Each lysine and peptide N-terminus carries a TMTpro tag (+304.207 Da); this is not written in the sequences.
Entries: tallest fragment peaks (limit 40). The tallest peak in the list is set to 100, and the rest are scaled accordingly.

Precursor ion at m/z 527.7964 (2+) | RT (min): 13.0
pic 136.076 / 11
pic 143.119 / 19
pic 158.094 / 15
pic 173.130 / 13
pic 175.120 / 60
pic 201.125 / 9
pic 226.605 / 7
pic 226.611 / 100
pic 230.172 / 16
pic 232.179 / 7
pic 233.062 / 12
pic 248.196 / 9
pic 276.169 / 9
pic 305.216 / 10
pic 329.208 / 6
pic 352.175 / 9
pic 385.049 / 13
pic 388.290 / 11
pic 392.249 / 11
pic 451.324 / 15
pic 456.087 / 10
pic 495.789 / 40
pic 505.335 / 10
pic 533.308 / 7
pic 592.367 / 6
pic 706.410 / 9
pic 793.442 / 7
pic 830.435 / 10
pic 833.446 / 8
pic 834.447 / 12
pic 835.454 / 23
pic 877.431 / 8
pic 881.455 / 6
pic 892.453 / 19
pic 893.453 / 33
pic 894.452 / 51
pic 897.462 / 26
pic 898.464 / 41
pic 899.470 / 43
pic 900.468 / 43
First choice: SISNSSR
Assignment confidence: 0.50
Alternative assignments: SLSNSSR 0.50
Leucine and isoleucine cannot be told apart here.
Precursor neutral mass: 1053.578 Da
Marked peaks (best match): y(1) (175.120), y(1)-NH3 (158.094), b(1) (392.249), b(2) (505.335), intact tag (305.216), b(4) (706.410), b(5) (793.442), b(3) (592.367)

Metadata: Sample origin: Mus musculus. Conditions of this sample: run type: fraction series; material: neocortex; fraction: basic pH fraction 54. Peptides were produced with trypsin as the protease. Data were collected with HCD fragmentation on Orbitrap Exploris 480.